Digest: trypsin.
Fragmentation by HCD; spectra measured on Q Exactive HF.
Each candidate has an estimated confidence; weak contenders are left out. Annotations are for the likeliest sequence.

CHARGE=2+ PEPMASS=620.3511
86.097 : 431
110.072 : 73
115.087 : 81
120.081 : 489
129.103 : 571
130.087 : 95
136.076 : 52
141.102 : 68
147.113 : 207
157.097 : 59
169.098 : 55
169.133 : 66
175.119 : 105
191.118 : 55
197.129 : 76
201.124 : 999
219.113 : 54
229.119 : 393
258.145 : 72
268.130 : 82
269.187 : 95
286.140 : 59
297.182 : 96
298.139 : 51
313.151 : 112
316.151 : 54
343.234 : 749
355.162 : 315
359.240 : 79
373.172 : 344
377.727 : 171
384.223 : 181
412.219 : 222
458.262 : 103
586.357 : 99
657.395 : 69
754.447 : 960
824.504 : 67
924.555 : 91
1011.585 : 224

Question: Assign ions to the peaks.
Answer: 147.113: y1+, 343.234: y3+, 586.357: y6+, 657.395: y7+, 754.447: y8+, 377.727: y8++, 924.555: y10+, 1011.585: y11+, 229.119: b2+, 316.151: b3+, 373.172: b4+, 129.103: y1-H2O+, 130.087: y1-NH3+, 298.139: b3-H2O+, 355.162: b4-H2O+, 201.124: a2+, 141.102: internal-PA-CO, 157.097: internal-GV, 169.098: internal-PA, 169.133: internal-VP-CO, 197.129: internal-VP, 258.145: internal-ISG, 313.151: internal-PASG, 412.219: internal-PASGV, 86.097: imm L/I

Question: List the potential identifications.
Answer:
- DISGLPASGVPVK, 99%